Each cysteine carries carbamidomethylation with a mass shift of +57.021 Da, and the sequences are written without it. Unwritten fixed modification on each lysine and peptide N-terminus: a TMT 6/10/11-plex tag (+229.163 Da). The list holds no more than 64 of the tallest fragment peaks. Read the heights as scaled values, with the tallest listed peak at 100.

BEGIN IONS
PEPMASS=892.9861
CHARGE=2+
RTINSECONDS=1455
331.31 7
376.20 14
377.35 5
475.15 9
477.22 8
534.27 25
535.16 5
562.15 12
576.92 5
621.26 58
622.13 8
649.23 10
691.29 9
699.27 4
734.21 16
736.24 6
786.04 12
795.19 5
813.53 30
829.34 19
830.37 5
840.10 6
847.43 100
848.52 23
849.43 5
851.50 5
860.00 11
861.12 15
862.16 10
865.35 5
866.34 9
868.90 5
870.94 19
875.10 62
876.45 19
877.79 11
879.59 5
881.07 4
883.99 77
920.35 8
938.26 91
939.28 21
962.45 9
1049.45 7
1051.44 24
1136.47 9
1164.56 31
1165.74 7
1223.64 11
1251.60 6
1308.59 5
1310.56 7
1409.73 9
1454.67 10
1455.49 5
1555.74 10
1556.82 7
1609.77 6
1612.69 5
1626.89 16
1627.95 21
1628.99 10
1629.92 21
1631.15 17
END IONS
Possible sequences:
1. TGSSSSSDLISGTK: 0.99
Mods: only the fixed ones
Formula: C68[13C]8H131N17[15N]2O29
Monoisotopic mass: 1783.9569 Da
Explained intensity: 61%
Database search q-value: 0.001
Protein: Erbin (ERBIN, Q96RT1)
Observed mass: 1783.958 Da
Cleavage: one end was not made by the enzyme
Peak assignments: y6 (847.43), b8 (938.26), p-18^2+ (883.99), y4 (621.26), b10 (1164.56), y3 (534.27), b9 (1051.44), y6 isotope (848.52), b8 isotope (939.28), y1 (376.20), b4 (562.15), y10 (1223.64), y13 (1454.67), b5 (649.23), b3 (475.15), y7 (962.45), b13 (1409.73), y9 (1136.47), y2 (477.22), y4 isotope (622.13), b8-18 (920.35), y11 (1310.56), y8 (1049.45), b10 isotope (1165.74), b1 (331.31), b6 (736.24), b11 (1251.60), y3 isotope (535.16), y13 isotope (1455.49), b12 (1308.59), y12^2+ (699.27)

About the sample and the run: organism=Homo sapiens. Experimental condition: material: cells (streptavidin-enriched proximity-labeled proteins); genotype: doxycycline-inducible AT1R-APEX overexpression; extract: biotin-streptavidin enrichment; method: TMT multiplexed labeling, Orbitrap. The protease here was trypsin. These are CID spectra. Fragment masses are of low resolution, good to about 0.5 m/z.